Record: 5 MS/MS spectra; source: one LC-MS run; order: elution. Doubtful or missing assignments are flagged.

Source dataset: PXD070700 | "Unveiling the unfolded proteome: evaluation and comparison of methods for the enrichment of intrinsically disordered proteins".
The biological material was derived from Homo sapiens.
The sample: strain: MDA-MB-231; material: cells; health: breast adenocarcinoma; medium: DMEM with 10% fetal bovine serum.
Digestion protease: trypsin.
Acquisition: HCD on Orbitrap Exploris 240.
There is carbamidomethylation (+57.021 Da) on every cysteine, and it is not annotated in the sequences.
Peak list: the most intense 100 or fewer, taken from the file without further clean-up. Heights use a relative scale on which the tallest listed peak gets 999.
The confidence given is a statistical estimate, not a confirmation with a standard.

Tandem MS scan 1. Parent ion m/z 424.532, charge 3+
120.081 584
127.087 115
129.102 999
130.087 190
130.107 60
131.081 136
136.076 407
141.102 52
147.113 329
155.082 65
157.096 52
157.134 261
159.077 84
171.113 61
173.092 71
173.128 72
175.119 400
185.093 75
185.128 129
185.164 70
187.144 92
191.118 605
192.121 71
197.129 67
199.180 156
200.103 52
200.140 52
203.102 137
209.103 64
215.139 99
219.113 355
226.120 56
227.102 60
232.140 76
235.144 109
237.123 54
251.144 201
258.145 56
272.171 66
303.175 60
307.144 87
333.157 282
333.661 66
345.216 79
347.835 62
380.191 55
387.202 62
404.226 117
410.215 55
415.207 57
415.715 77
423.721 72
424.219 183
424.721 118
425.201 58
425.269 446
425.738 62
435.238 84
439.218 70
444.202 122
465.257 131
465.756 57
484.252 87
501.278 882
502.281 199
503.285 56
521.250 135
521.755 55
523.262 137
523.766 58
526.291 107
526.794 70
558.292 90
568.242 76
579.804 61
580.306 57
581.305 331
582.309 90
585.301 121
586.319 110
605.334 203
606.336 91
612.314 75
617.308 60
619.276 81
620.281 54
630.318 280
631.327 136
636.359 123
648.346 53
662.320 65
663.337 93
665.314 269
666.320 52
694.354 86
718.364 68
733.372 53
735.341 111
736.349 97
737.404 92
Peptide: TEHAEFLHCK
Estimated probability: 0.90
PTMs: only the fixed ones; Measured neutral mass: 1270.574 Da
Fragment annotation:
F immonium: 120.081
y1-18: 129.102
y1-17: 130.087
y1-18 isotope: 130.107
y1: 147.113
a2: 203.102
y2: 307.144
y8^3: 347.835
y3: 444.202
y8^2: 521.250
y8^2 isotope: 521.755
b5: 568.242

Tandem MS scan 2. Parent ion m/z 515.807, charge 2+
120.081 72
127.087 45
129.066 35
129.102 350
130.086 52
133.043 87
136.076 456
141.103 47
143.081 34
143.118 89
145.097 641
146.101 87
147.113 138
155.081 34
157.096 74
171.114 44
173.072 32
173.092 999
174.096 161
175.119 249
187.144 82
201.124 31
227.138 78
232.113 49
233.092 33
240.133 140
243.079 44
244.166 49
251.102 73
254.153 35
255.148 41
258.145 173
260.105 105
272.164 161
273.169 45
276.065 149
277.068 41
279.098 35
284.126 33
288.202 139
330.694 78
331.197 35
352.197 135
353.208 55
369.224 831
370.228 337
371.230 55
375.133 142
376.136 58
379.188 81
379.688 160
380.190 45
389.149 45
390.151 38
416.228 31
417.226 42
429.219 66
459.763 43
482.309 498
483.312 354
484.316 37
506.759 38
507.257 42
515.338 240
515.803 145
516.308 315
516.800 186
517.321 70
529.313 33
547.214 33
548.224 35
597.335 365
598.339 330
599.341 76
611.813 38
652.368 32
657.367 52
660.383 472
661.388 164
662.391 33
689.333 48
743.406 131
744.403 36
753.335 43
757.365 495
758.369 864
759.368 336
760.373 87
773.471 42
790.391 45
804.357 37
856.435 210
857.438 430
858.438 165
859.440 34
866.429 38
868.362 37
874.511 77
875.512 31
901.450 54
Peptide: LGSLSERLR
Estimated probability: 0.60
Alternative assignments: GVTIPYRPK (0.10)
Measured neutral mass: 1029.599 Da
Fragment annotation, assuming the first:
a2: 143.118
b2: 171.114
y1: 175.119
b3-18: 240.133
b3: 258.145
y2: 288.202
y5^2: 330.694
y5^2 isotope: 331.197
precursor^2: 515.803
y5: 660.383
y5 isotope: 661.388
y5 2nd isotope: 662.391
b7: 743.406
b7 isotope: 744.403
y6: 773.471
Probably co-isolated: TAVCDIPPR, charge 2, m/z 514.76; its peaks: b2 173.092, b3 272.164, y3 369.224, y4 482.309, y5 597.335, y6 757.365, y7 856.435

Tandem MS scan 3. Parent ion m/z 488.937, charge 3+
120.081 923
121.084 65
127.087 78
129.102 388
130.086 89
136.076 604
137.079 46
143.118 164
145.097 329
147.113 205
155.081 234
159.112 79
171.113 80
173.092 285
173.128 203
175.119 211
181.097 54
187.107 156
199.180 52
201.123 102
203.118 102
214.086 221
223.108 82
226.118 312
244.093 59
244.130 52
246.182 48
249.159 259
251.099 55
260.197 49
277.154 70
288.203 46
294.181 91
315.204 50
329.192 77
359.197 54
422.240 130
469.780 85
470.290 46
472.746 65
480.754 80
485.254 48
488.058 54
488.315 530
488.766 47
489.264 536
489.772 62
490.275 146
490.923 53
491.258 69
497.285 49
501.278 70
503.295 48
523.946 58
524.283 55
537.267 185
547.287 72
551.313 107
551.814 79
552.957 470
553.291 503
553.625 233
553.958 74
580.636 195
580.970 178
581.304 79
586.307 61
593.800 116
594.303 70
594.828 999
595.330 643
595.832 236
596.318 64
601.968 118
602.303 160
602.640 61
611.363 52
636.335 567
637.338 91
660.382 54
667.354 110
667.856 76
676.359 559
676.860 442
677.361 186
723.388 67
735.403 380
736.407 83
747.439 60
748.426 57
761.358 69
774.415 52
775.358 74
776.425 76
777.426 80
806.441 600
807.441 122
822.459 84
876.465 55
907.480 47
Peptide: IYSYVVSRPQPR
Estimated probability: 0.99
PTMs: none; Measured neutral mass: 1463.789 Da
Fragment annotation:
Y immonium: 136.076
Y immonium isotope: 137.079
y1: 175.119
a2: 249.159
b2: 277.154
y8^2: 469.780
y4: 497.285
y9^2: 551.313
y9^2 isotope: 551.814
y10^2: 594.828
y10^2 isotope: 595.330
y10^2 2nd isotope: 595.832
y11-18^2: 667.354
y11-18^2 isotope: 667.856
y11^2: 676.359
y11^2 isotope: 676.860
y11^2 2nd isotope: 677.361
y6-17: 723.388
y7-17: 822.459
Probably co-isolated: ATAVVDGAFK, charge 2, m/z 489.77; its peaks: y1 147.113, b2 173.092, b3 244.130, y2 294.181, y4 422.240, y5 537.267, y6 636.335, y7 735.403, y8 806.441

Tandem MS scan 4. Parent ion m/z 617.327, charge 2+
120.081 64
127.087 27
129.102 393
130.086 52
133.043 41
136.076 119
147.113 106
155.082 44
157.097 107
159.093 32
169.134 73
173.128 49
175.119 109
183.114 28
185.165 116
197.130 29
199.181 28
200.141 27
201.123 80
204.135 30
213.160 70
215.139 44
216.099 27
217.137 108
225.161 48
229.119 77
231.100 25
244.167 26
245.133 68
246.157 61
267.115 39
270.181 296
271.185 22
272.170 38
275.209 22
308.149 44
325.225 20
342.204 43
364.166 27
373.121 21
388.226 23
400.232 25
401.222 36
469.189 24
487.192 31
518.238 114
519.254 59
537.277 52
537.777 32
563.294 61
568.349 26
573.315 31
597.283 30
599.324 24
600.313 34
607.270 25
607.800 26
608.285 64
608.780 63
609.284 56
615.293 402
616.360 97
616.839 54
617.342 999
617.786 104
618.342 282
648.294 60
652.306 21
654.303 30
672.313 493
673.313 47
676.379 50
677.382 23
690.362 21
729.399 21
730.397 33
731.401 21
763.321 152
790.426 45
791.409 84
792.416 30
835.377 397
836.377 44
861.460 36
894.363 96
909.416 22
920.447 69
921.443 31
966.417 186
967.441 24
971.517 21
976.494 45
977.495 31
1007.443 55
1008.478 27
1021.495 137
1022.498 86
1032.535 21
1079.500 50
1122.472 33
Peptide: VTLEARNSSEK
Estimated probability: 0.90
PTMs: none; Measured neutral mass: 1232.639 Da
Fragment annotation:
y1-18: 129.102
y1-17: 130.086
y1: 147.113
a2: 173.128
b2-18: 183.114
b2: 201.123
y7: 791.409
y7 isotope: 792.416
y8: 920.447
y8 isotope: 921.443
Probably co-isolated: GVLMYGPPGCGK, charge 2, m/z 618.30; its peaks: b2 157.097, y2 204.135, b3 270.181, y3 364.166, b4 401.222, y5 518.238, y6 615.293, y7 672.313, y8 835.377, y9 966.417, y10 1079.500

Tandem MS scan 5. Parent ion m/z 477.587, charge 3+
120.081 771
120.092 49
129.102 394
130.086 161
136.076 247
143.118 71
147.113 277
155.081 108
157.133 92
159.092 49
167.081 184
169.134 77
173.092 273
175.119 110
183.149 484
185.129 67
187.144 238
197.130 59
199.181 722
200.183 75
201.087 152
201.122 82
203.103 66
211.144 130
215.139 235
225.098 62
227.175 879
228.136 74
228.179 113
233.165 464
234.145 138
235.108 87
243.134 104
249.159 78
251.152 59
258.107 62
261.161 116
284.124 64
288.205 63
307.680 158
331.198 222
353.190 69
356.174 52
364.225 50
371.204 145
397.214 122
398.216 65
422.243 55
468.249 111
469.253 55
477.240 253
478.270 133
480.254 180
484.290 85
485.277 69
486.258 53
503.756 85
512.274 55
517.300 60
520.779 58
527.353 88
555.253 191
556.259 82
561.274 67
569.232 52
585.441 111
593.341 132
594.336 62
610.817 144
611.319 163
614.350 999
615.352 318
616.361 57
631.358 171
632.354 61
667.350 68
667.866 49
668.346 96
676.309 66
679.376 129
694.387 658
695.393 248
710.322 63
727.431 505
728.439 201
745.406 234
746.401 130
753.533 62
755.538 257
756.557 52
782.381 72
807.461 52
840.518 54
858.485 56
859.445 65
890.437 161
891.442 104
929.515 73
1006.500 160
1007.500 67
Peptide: QMLEALNFLHSK
Estimated probability: 0.99
PTMs: none; Measured neutral mass: 1429.739 Da
Fragment annotation:
F immonium: 120.081
y1-18: 129.102
y1-17: 130.086
y1: 147.113
y2: 234.145
y3-18: 353.190
y3: 371.204
y4: 484.290
y9-18^2: 520.779
b5-18: 555.253
b5-18 isotope: 556.259
y5: 631.358
b6-18: 668.346
y6: 745.406
b7-18: 782.381
y7: 858.485
y8: 929.515